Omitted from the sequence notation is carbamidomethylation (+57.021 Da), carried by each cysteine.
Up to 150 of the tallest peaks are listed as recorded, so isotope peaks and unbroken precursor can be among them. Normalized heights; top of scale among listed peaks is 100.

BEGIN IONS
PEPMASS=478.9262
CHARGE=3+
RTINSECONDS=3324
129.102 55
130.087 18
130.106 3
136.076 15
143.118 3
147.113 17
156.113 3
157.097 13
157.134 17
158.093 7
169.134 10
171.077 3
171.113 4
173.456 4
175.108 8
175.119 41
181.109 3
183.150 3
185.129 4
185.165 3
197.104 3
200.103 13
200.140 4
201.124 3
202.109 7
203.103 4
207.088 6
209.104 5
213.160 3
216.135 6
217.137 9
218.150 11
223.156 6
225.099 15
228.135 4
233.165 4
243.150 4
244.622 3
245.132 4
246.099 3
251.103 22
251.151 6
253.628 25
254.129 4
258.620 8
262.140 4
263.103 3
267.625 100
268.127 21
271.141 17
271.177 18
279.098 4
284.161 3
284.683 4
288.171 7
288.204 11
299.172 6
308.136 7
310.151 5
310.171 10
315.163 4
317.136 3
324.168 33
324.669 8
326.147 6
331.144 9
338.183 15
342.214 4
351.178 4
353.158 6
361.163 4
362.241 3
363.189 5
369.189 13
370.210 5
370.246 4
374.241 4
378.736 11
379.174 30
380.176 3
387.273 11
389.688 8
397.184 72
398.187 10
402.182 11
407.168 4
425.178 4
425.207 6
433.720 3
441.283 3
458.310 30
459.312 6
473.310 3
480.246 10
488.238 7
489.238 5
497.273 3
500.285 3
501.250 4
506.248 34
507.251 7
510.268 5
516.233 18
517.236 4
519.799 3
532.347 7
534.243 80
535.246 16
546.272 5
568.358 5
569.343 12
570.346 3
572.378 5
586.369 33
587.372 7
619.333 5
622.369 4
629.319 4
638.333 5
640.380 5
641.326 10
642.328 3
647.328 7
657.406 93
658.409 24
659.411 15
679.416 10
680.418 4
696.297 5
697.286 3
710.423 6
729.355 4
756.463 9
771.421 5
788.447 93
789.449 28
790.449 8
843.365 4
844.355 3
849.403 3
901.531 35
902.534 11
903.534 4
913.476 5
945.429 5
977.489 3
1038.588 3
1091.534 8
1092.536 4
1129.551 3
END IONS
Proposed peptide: HSTAHLMAQAVLR
Confidence in the match: near certain
Modified residues: none
Molecular formula: C61H103N21O17S
Backbone bonds with an ion: 11 of 12
Source protein: Threonine--tRNA ligase (thrS, Q8RFS6)
Position in protein: 54-66
Assigned peaks:
143.118,AV-CO internal
158.093,y1-NH3
171.113,AV internal
175.119,y1
181.109,AH-CO internal
185.165,VL-CO internal
197.104,a2
200.103,AQ internal
207.088,b2-H2O
209.104,AH internal
213.160,VL internal
217.137,LM-CO internal
223.156,HL-CO internal
225.099,b2
245.132,LM internal
251.151,HL internal
258.620,b5-H2O++
267.625,b5++
268.127,b5++ isotope
271.141,AQA internal
271.177,y2-NH3
288.204,y2
299.172,QAV internal
308.136,b3-H2O
310.151,TAH internal
315.163,b6-H2O++
324.168,b6++
324.669,b6++ isotope
326.147,b3
331.144,MAQ internal
369.189,a4
370.210,AQAV internal
370.246,y3-NH3
379.174,b4-H2O
380.176,b4-H2O isotope
387.273,y3
389.688,b7++
397.184,b4
398.187,b4 isotope
402.182,MAQA internal
425.207,b8++
441.283,y4-NH3
458.310,y4
459.312,y4 isotope
506.248,a5
507.251,a5 isotope
516.233,b5-H2O
517.236,b5-H2O isotope
519.799,y9++
534.243,b5
535.246,b5 isotope
569.343,y5-NH3
570.346,y5-NH3 isotope
586.369,y5
587.372,y5 isotope
619.333,a6
629.319,b6-H2O
640.380,y6-NH3
647.328,b6
657.406,y6
658.409,y6 isotope
659.411,y6 2nd isotope
771.421,y7-NH3
788.447,y7
789.449,y7 isotope
790.449,y7 2nd isotope
849.403,b8
901.531,y8
902.534,y8 isotope
903.534,y8 2nd isotope
1038.588,y9
1129.551,b11-H2O

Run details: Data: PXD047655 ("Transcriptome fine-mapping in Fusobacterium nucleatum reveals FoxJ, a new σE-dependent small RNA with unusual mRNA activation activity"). The sample was sourced from Fusobacterium nucleatum subsp. nucleatum ATCC 23726. Sample conditions: strain: ATCC 23726; material: cells; genome: NZ_CP028109.1. Protein digestion was performed with trypsin. Run on Orbitrap Fusion, fragmented with HCD.